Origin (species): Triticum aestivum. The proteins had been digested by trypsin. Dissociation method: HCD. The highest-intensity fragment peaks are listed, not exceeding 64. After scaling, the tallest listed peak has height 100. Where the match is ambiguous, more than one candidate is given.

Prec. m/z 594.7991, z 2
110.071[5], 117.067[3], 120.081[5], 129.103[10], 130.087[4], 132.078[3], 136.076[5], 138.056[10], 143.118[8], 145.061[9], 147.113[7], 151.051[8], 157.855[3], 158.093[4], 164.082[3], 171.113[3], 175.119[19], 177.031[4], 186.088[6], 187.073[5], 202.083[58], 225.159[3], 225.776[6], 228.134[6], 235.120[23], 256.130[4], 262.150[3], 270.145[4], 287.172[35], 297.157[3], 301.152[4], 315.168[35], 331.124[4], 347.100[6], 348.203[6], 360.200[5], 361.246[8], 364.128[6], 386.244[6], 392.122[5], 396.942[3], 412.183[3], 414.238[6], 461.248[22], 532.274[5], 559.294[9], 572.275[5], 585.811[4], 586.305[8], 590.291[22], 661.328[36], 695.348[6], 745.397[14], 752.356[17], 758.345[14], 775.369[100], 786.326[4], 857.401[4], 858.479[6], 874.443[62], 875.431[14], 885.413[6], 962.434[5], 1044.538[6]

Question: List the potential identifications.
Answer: SGGLVNAETGQR (prob. 99%)

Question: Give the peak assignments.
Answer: a(2) 117.067; GL-CO internal 143.118; b(2) 145.061; y(1)-NH3 158.093; GL internal 171.113; y(1) 175.119; NA internal 186.088; b(3) 202.083; GGL internal 228.134; a(4) 287.172; b(4)-H2O 297.157; b(4) 315.168; y(3) 360.200; a(5) 386.244; b(5) 414.238; y(4) 461.248; y(5)-H2O 572.275; y(5) 590.291; y(6) 661.328; y(7)-NH3 758.345; y(7) 775.369; y(8) 874.443; y(10) 1044.538